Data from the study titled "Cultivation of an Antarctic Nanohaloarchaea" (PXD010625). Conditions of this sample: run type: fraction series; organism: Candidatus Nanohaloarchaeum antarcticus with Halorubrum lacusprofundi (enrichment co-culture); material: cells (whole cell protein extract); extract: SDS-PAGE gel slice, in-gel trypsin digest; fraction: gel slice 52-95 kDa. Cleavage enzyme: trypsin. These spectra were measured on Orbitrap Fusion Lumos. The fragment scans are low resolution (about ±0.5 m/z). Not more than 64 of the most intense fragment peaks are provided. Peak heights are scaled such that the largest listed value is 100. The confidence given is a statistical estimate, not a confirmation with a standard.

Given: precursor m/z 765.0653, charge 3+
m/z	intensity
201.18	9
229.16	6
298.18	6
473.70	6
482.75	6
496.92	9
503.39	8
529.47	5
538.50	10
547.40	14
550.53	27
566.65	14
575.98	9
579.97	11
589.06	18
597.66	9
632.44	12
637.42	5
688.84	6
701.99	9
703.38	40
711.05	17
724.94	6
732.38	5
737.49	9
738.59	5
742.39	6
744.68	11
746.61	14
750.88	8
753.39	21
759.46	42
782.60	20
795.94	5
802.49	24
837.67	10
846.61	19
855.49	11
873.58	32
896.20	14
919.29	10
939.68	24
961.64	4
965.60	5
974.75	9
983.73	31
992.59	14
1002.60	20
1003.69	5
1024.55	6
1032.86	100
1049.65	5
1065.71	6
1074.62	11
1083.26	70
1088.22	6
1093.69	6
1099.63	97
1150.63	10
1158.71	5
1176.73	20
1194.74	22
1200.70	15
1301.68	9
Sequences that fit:
1. EVVEERLHTTPEAVAELNTR (confidence 0.99)
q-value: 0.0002 | Precursor neutral mass: 2292.174 Da | Order not fixed by the main ion series: E1-V2, E5-R6, L17-R20
Ions assigned: a2 201.18 | b2 229.16 | b8^2 496.92 | y4 503.39 | b9^2 547.40 | y10^2 550.53 | b10-H2O^2 589.06 | b16^3 or b10^2 597.66 | y5 632.44 | b11-H2O^2 637.42 | b12-H2O^2 701.99 | y6 703.38 | b12^2 or y13-H2O^2 711.05 | b13-H2O^2 737.49 | b6 742.39 | b13^2 746.61 | precursor-H2O^3 759.46 | b14^2 795.94 | y7 802.49 | b7 855.49 | y8 873.58 | b16^2 896.20 | y16^2 919.29 | y17-H2O^2 974.75 | y17^2 983.73 | b8 992.59 | y9 1002.60 | y9 isotope 1003.69 | y18^2 1032.86 | a9 1065.71 | b9 1093.69 | y10 1099.63 | b10 1194.74 | y11 1200.70 | y12 1301.68